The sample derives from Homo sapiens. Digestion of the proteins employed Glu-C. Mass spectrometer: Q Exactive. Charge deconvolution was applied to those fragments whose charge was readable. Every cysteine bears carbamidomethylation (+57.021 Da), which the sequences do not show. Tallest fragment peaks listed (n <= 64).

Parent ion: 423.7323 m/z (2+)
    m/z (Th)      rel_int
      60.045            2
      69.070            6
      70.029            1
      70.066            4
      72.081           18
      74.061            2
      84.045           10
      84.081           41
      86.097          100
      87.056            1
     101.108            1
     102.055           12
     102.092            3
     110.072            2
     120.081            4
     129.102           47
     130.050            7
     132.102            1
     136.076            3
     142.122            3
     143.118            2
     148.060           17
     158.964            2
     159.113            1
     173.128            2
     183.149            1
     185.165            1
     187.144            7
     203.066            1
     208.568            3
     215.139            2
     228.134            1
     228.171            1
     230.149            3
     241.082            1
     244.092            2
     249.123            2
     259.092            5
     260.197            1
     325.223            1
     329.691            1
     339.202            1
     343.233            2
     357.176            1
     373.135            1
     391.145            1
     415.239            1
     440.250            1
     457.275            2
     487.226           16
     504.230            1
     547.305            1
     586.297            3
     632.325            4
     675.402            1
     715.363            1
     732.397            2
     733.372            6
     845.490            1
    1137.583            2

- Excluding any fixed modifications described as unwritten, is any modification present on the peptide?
  Negative.

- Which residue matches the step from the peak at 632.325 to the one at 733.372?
  Peak-to-peak difference 101.047; matches threonine (T), residue mass 101.048.

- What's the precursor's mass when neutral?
  845.450 Da, obtained as 2 × (m/z − 1.00728).

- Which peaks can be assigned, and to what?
  148.060 y1 +E, 391.145 y3 +NE, 504.230 y4 +L, 632.325 y5 +K, 733.372 y6 +T, 215.139 b2 +IT, 343.233 b3 +K, 130.050 y1-H2O, 259.092 y2-H2O, 373.135 y3-H2O, 715.363 y6-H2O, 325.223 b3-H2O, 187.144 a2, 228.134 LN internal, 230.149 TK internal, 244.092 NE internal, 357.176 LNE internal, 457.275 TKLN internal, 74.061 T immonium, 84.045 E-H2O immonium, 84.081 K-NH3 immonium, 86.097 L/I immonium, 87.056 N immonium, 101.108 K immonium, 102.055 E immonium

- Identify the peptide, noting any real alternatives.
  ITKLNEE, probability 99%

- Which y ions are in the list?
  y1, y3, y4, y5 and y6.